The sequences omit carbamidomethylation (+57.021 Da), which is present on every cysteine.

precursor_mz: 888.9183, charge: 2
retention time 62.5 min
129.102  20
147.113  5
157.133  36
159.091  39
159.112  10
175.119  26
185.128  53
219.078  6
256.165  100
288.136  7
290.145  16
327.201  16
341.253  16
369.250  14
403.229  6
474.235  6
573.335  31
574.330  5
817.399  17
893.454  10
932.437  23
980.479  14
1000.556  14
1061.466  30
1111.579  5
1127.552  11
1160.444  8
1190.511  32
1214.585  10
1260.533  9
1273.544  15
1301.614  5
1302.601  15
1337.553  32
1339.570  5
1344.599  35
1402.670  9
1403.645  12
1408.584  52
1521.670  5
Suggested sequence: ALAIAM(+15.99)EEDEDGLIDR [very high]
Modified residues: oxidation on M6
Theoretical neutral mass: 1775.8247 Da
Bond coverage: 12 of 15
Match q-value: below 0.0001
Source protein: Sterol carrier protein 2 (A0A7M7G887)
Position in protein: 434-449
Organism: Nasonia vitripennis
Fragment annotation: a2 at 157.133 | y1 at 175.119 | b2 at 185.128 | AM(+15.99) internal at 219.078 | b3 at 256.165 | y2 at 290.145 | a4 at 341.253 | b4 at 369.250 | y3 at 403.229 | y5 at 573.335 | y7 at 817.399 | y8 at 932.437 | y9 at 1061.466 | y10 at 1190.511 | y11-CH4SO at 1273.544 | y11 at 1337.553 | y12 at 1408.584 | y13 at 1521.670

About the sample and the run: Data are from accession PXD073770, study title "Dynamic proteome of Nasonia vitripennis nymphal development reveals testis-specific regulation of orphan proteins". The sample was obtained from Nasonia vitripennis. The digestion used trypsin. Mass spectrometer used: Q Exactive HF.